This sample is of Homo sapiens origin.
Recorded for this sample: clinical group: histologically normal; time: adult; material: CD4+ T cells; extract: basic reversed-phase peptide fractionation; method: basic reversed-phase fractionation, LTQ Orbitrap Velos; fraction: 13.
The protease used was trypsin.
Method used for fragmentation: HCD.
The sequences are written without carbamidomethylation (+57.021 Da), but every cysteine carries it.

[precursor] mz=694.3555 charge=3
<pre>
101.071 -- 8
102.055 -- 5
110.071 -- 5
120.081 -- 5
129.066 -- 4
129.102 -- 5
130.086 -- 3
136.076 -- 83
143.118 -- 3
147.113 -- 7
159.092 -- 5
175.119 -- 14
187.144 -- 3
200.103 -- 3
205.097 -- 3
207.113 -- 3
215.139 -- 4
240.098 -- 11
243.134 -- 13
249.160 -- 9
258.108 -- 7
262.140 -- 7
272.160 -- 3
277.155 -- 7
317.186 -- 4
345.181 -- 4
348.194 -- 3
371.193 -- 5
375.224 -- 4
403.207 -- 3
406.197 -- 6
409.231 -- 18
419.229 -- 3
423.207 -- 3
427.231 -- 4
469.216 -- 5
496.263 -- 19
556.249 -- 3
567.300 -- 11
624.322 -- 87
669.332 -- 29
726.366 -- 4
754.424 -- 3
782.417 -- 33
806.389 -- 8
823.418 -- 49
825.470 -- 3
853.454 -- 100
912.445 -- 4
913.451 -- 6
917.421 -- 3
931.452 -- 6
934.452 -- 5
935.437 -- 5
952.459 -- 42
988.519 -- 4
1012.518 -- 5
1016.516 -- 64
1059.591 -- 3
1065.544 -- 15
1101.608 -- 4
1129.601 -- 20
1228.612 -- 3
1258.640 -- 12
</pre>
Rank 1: [+43.0058]-GRPDSLLAYLEQAGASPHR (prob. 0.99)
Mods: carbamylation on the N-terminus
Molecular formula: C89H141N29O29
Mass error: -0.2 ppm
Explained intensity: 88%
Bond coverage: 13 of 18
Protein match: Vacuolar protein sorting-associated protein 18 homolog (VPS18, Q9P253)
Location: 674-692
Taxon: Homo sapiens
Measured neutral mass: 2080.045 Da
Residues whose order the peaks leave open: G1-D4, Q12-A13, P17-H18
Annotation: [(101.071, "imm. Q"), (102.055, "imm. E"), (110.071, "imm. H"), (129.066, "int AG"), (136.076, "imm. Y"), (175.119, "y1"), (200.103, "int QA"), (215.139, "int LE-CO"), (240.098, "int EQ-H2O"), (243.134, "int LE"), (249.160, "int YL-CO"), (258.108, "int EQ"), (277.155, "int YL"), (348.194, "int LAY"), (371.193, "int LEQ"), (403.207, "y8-H2O²⁺"), (406.197, "int YLE"), (409.231, "y3"), (427.231, "b8²⁺"), (469.216, "b4"), (496.263, "y4"), (556.249, "b5"), (567.300, "y5"), (624.322, "y6"), (669.332, "b6"), (754.424, "a7"), (782.417, "b7"), (806.389, "y8-NH3"), (823.418, "y8"), (853.454, "b8"), (934.452, "y9-H2O"), (935.437, "y9-NH3"), (952.459, "y9"), (988.519, "a9"), (1016.516, "b9"), (1065.544, "y10"), (1101.608, "a10"), (1129.601, "b10"), (1228.612, "y11"), (1258.640, "b11")]